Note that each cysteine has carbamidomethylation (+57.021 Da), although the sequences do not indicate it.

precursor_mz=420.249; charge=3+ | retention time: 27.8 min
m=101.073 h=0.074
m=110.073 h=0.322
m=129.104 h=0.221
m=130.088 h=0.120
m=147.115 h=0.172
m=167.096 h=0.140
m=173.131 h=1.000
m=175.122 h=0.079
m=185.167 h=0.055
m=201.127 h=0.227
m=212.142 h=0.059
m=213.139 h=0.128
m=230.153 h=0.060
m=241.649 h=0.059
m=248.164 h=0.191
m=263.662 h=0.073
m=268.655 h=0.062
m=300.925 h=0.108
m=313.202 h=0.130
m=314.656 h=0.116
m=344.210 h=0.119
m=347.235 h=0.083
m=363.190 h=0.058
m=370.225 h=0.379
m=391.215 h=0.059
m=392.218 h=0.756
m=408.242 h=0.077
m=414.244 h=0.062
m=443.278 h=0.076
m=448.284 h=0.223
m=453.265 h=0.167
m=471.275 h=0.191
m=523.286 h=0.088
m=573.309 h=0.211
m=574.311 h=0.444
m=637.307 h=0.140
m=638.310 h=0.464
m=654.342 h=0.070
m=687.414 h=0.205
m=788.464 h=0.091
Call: RGVGTTGT[Dehydrated]VTVTK 75% / RGVGTT[Dehydrated]GTVTVTK 10%
The doubt is over which residue is modified.
Organism: Brochothrix thermosphacta
Neutral mass: 1257.725 Da
Assignments (first sequence): 147.115 [y1 +K]; 248.164 [y2 +T]; 347.235 [y3 +V]; 448.284 [y4 +T]; 687.414 [y7 +GT[Dehydrated]V]; 344.210 [y7^2]; 788.464 [y8 +T]; 313.202 [b3 +RGV]; 370.225 [b4 +G]; 471.275 [b5 +T]; 129.104 [y1-H2O]; 130.088 [y1-NH3]; 230.153 [y2-H2O]; 453.265 [b5-H2O]; 443.278 [a5]; 414.244 [prec-H2O^3]

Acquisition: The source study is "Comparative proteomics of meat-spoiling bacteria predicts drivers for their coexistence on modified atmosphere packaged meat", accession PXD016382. The sample: material: bacterial cells; medium: meat simulation medium; time: exponential growth phase. Proteolysis: trypsin. Recorded with HCD fragmentation (instrument: Q Exactive HF-X).